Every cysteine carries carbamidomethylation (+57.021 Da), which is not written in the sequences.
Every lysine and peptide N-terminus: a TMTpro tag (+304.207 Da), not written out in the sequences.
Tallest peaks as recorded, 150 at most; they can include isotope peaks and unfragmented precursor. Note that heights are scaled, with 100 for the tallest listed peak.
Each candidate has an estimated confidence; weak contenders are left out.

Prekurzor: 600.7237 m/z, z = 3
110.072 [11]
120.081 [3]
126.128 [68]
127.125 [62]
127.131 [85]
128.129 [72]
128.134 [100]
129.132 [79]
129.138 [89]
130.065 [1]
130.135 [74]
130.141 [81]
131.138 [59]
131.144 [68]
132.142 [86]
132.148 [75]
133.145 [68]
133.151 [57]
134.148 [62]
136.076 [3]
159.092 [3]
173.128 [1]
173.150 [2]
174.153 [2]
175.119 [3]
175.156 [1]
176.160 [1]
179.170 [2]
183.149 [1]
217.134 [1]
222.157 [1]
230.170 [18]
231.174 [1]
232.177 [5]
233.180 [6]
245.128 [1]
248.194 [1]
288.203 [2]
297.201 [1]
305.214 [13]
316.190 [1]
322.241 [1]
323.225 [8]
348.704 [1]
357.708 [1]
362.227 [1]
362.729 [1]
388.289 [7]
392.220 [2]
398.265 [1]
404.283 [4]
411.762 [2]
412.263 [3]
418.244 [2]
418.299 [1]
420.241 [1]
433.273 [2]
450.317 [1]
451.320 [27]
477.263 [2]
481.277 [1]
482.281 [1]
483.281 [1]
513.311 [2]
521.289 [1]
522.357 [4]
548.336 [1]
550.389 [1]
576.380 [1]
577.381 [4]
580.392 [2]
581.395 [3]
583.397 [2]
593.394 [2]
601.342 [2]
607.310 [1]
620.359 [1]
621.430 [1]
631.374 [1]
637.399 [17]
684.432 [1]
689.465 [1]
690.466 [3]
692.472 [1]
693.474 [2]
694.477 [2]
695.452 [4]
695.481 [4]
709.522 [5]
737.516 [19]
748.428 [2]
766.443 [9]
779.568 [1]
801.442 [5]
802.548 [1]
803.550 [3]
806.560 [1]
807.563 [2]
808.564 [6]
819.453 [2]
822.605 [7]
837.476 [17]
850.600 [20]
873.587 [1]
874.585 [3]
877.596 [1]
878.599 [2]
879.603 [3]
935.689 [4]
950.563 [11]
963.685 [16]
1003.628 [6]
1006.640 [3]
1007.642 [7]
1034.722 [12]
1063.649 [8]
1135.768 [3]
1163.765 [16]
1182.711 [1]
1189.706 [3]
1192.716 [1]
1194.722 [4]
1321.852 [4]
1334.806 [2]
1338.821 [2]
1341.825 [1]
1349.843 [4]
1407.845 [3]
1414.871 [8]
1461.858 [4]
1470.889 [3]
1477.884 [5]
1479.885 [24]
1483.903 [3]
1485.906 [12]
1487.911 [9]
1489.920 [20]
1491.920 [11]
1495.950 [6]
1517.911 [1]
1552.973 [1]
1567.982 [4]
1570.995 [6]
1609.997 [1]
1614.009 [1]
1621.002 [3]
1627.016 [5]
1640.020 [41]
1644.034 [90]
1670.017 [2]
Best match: KLLAEWK (50%); KILAEWK (50%)
What each peak is (best match):
126.128 reporter
127.125 reporter
127.131 reporter
128.129 reporter
128.134 reporter
129.132 reporter
129.138 reporter
130.135 reporter
130.141 reporter
131.138 reporter
131.144 reporter
132.142 reporter
132.148 reporter
133.145 reporter
133.151 reporter
134.148 reporter
159.092 immonium W
305.214 intact tag
451.320 y1
637.399 y2
709.522 a1
737.516 b1
748.428 y3-H2O
766.443 y3
822.605 a2
837.476 y4
850.600 b2
935.689 a3
950.563 y5
963.685 b3
1034.722 b4
1063.649 y6
1135.768 a5
1163.765 b5
1321.852 a6
1349.843 b6

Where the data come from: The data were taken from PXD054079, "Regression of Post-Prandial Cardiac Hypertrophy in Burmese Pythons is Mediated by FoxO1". The sample was prepared from Python bivittatus. Conditions of this sample: material: heart ventricle tissue; mixed: pooled feeding timepoints (TMT multiplex). Protein cleavage by trypsin. MS/MS acquired on Q Exactive HF-X. Processing: isotope clusters collapsed and converted to charge 1; other peaks left as measured.